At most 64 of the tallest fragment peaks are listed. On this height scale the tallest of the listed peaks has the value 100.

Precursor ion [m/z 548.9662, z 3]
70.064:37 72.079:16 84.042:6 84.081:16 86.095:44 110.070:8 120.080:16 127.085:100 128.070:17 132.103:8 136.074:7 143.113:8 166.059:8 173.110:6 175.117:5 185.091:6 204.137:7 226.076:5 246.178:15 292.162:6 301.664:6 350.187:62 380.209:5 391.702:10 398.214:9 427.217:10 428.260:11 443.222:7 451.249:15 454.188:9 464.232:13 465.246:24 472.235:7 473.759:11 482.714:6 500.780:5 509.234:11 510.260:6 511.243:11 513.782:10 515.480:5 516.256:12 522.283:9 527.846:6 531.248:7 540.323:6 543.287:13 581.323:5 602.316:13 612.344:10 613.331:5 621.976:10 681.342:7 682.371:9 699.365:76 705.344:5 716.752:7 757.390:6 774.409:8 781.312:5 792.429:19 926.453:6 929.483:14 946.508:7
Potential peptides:
- FIHLTYK[Carbamyl]PPSGDVK - doubtful, 30%
Observed mass: 1643.877 Da
Explained peaks: 246.178 is y2 | 602.316 is y6 | 301.664 is y6(2+) | 699.365 is y7 | 350.187 is y7(2+) | 398.214 is b3 | 612.344 is b5 | 946.508 is b7 | 473.759 is b7(2+) | 522.283 is b8(2+) | 681.342 is y7-H2O | 427.217 is y8-NH3(2+) | 380.209 is b3-H2O | 757.390 is b6-H2O | 929.483 is b7-NH3 | 465.246 is b7-NH3(2+) | 513.782 is b8-NH3(2+) | 543.287 is p-NH3(3+) | 185.091 is internal PS | 454.188 is internal PPSGD | 70.064 is imm. P | 72.079 is imm. V | 84.081 is imm. K-NH3 | 86.095 is imm. L/I | 110.070 is imm. H | 120.080 is imm. F | 136.074 is imm. Y

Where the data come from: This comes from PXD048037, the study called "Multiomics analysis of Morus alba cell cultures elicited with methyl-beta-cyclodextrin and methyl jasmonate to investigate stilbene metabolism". The sample analysed here came from Morus alba. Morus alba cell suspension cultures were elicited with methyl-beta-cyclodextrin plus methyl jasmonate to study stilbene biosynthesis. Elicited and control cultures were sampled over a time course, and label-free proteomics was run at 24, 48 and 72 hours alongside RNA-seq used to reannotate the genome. Lyophilized cells washed, phenol protein extraction, methanol/ammonium acetate precipitation, trypsin digestion, C18 cleanup; Agilent 1290 UHPLC with AdvanceBio Peptide mapping column, 3-40% ACN gradient, 6550 iFunnel Q-TOF, Auto MS/MS top 20, label-free. The sample: material: suspension culture cells; extract: total protein, phenol extraction, tryptic digest. Protein digestion was performed with trypsin. Instrument: 6550 iFunnel Q-TOF LC/MS; fragmentation: CID.